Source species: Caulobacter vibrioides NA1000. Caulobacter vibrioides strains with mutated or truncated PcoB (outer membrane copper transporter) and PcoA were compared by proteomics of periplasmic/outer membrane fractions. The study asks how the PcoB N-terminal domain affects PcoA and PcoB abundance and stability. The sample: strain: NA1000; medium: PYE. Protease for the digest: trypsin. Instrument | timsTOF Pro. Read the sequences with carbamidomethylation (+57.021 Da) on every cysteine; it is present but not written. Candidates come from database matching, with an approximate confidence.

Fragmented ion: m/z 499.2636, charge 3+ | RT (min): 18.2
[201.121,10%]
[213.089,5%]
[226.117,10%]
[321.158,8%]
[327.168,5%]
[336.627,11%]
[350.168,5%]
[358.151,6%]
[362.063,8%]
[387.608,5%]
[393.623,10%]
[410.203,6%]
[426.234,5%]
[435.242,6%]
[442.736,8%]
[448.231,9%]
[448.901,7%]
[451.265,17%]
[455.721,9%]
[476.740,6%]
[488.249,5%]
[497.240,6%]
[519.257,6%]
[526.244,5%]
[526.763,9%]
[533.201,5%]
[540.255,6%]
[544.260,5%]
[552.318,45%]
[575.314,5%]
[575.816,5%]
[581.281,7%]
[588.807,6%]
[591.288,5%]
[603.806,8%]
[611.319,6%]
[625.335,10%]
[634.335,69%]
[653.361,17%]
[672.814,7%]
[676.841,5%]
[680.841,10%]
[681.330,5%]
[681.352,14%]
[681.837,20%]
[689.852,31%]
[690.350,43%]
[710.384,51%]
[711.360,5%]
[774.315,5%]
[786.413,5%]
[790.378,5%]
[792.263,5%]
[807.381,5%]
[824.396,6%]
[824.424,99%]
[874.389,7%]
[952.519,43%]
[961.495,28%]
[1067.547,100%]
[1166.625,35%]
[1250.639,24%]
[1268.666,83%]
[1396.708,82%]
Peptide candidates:
1. VETVDKNGTTLYR [99%]
Modifications: none
Calculated mass: 1494.7678 Da
Precursor error: +0.8 ppm
Matched intensity: 63%
Backbone bonds with an ion: 10 of 12
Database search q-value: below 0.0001
Measured neutral mass: 1494.769 Da
Stretches of unproven order: L11-R13
Fragment assignments: a2 (201.121), y2-NH3 (321.158), y3 (451.265), b5-H2O (526.244), b5 (544.260), y4 (552.318), y11-H2O++ (625.335), y11++ (634.335), y5 (653.361), y12-H2O++ (689.852), y12-NH3++ (690.350), y6 (710.384), y7 (824.424), y8 (952.519), y9 (1067.547), y10 (1166.625), y11-NH3 (1250.639), y12 (1396.708)